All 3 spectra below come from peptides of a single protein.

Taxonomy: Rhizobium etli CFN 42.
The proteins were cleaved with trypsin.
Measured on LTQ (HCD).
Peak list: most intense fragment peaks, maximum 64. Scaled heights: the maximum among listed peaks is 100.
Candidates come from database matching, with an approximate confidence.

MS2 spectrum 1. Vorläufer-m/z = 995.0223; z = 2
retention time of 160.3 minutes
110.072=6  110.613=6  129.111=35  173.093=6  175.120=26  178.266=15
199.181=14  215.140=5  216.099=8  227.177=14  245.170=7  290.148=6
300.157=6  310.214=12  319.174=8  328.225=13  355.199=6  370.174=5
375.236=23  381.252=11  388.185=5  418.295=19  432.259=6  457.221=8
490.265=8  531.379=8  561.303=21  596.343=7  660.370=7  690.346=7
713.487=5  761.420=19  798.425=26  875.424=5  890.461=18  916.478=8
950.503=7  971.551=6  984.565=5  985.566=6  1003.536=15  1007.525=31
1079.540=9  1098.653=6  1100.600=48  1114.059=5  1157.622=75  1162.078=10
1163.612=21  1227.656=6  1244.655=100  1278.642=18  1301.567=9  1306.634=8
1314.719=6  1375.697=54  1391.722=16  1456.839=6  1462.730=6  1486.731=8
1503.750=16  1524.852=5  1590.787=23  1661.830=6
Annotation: y1+ +R (175.12), y3+ +SI (375.24), y4+ +D (490.27), y5+ +A (561.30), y6+ +V (660.37), y7+ +T (761.42), y8+ +E (890.46), y10+ +PI (1100.60), y11+ +G (1157.62), y12+ +S (1244.66), y13+ +M (1375.70), y14+ +Q (1503.75), y15+ +S (1590.79), y16+ +A (1661.83), b2+ +LL (227.18), b3+ +T (328.23), y14-NH3+ (1486.73), b3-H2O+ (310.21), b4-H2O+ (381.25), b6-H2O+ (596.34), a2+ (199.18), internal TA (173.09), internal LT (215.14), internal SQ (216.10), internal SGPI (355.20), internal TASQ (388.19)
Possible peptides:
* LLTASQMSGPIETVADSIR 0.99

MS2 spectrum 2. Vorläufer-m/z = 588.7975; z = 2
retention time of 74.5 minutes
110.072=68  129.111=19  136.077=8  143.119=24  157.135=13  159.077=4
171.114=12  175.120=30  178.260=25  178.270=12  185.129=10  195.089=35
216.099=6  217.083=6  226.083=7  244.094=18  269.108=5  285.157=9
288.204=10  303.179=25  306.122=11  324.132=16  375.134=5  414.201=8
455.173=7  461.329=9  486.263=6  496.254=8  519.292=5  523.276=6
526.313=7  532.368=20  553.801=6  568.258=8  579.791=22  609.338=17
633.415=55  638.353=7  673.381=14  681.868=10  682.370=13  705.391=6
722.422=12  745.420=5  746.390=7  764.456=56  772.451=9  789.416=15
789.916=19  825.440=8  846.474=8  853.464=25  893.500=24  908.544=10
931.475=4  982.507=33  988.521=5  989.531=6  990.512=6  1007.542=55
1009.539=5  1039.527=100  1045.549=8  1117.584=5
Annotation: y1+ +R (175.12), y4+ +SYA (496.25), y5+ +L (609.34), y6+ +L (722.42), y7+ +M (853.46), y8+ +E (982.51), y9+ +G (1039.53), b2+ +HG (195.09), b3+ +E (324.13), b4+ +M (455.17), b5+ +L (568.26), y6-NH3+ (705.39), b3-H2O+ (306.12), p-H2O++ (579.79), imm. H (110.07), imm. Y (136.08)
Possible peptides:
* HGEMLLSYAR 0.99

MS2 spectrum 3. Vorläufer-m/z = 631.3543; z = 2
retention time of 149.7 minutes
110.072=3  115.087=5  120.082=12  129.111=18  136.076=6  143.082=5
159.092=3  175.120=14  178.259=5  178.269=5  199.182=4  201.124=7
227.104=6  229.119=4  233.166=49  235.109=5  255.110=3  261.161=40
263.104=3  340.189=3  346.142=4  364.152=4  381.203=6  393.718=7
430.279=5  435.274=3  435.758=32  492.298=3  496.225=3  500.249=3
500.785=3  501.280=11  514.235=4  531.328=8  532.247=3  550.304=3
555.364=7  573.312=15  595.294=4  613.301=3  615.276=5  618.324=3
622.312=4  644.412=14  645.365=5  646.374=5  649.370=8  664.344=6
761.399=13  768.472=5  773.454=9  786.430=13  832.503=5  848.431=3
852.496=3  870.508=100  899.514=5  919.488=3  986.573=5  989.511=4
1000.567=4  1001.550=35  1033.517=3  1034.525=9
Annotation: y1+ +R (175.12), y4+ +GVV (430.28), y5+ +T (531.33), y6+ +L (644.41), y7+ +E (773.45), y8+ +P (870.51), y8++ (435.76), y9+ +M (1001.55), y9++ (501.28), b2+ +FI (261.16), y8-H2O+ (852.50), a2+ (233.17), internal PE (227.10), internal PEL (340.19), imm. F (120.08)
Possible peptides:
* FIMPELTGVVR 0.99
Probably co-isolated: DFTLHVDFLR/2 at m/z 631.83, with b2+ (263.10), b3+ (364.15), y3+ (435.27), y4+ (550.30), y5+ (649.37), y6+ (786.43), y7+ (899.51), y8+ (1000.57)

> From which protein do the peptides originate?
HTH-type transcriptional regulator TtuA (RHE_CH02498, Q2K7B1).

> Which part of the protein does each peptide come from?
HGEMLLSYAR (71-80), FIMPELTGVVR (93-103), LLTASQMSGPIETVADSIR (269-287).

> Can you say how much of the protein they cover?
13% coverage, from 40 of 299 residues.